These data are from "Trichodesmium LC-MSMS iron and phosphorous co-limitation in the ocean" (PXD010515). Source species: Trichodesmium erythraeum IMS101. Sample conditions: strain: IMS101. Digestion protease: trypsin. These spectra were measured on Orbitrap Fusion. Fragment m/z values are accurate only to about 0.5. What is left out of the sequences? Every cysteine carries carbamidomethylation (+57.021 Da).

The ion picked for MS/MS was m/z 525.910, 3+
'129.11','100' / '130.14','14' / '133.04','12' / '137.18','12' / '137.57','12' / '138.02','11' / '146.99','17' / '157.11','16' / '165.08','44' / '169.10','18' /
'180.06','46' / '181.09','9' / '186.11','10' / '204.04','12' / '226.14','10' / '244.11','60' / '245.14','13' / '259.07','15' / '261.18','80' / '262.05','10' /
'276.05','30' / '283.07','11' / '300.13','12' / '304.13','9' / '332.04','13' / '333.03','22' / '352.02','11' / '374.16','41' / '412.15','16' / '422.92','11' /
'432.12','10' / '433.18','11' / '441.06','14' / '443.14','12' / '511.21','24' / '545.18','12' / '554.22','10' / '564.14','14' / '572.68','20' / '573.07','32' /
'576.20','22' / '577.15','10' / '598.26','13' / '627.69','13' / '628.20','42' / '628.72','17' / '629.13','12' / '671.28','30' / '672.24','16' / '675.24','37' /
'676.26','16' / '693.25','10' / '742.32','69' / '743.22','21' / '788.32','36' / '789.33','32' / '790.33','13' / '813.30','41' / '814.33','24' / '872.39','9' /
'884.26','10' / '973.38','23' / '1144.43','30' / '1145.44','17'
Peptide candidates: {"GVFQGNCAACHIGGK": "99%"}
Molecular formula: C65H102N22O20S2
Calculated monoisotopic mass: 1574.7082 Da
Matched intensity: 50%
From protein: Cytochrome c6 (petJ, Q111R3)
Position in protein: 53-67
Precursor neutral mass: 1574.708 Da
Assignments: 146.99 y1, 204.04 y2, 261.18 y3, 374.16 y4, 511.21 y5, 671.28 y6, 742.32 y7, 813.30 y8, 973.38 y9, 1144.43 y11, 573.07 y11++, 157.11 b2, 304.13 b3, 432.12 b4, 186.11 y2-H2O, 244.11 y3-NH3, 276.05 a3, 129.11 a2 or y1-H2O, 672.24 y6 M+1, 743.22 y7 M+1, 814.33 y8 M+1, 1145.44 y11 M+1